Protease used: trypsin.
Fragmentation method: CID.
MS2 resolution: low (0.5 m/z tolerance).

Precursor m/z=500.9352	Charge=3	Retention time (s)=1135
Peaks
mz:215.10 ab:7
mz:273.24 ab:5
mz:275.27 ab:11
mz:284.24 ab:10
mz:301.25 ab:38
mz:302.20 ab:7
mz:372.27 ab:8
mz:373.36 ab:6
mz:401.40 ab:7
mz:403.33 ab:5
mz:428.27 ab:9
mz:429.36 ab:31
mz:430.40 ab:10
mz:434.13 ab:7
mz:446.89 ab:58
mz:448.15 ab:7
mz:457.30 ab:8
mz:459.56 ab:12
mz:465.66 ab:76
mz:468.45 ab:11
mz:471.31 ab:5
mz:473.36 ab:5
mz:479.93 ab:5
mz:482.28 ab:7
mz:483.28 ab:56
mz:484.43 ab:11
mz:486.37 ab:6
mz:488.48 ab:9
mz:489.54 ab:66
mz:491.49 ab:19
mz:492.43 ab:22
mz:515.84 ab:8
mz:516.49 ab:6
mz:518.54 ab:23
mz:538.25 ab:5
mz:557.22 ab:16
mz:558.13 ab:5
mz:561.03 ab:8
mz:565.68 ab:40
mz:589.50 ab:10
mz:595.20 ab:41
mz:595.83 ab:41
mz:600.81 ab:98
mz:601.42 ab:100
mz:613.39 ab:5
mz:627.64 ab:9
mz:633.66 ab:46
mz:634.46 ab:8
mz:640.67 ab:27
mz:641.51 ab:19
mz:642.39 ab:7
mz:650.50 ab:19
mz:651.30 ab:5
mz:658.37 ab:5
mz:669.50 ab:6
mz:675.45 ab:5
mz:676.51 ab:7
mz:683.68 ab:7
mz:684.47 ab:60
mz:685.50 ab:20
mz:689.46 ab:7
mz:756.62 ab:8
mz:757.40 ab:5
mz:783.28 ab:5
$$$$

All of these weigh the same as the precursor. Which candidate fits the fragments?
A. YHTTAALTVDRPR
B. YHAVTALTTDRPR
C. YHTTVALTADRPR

B, peptide YHAVTALTTDRPR. Matched b and y ion counts: 9 for A, 14 for B and 6 for C.

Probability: 99%
Ions assigned: 301.25: b2+, 372.27: b3+, 428.27: y3+, 429.36: b8++, 446.89: y12+++, 465.66: y8++, 471.31: b4+, 479.93: b9++, 515.84: y9++, 565.68: y10++, 600.81: y11++, 669.50: y12++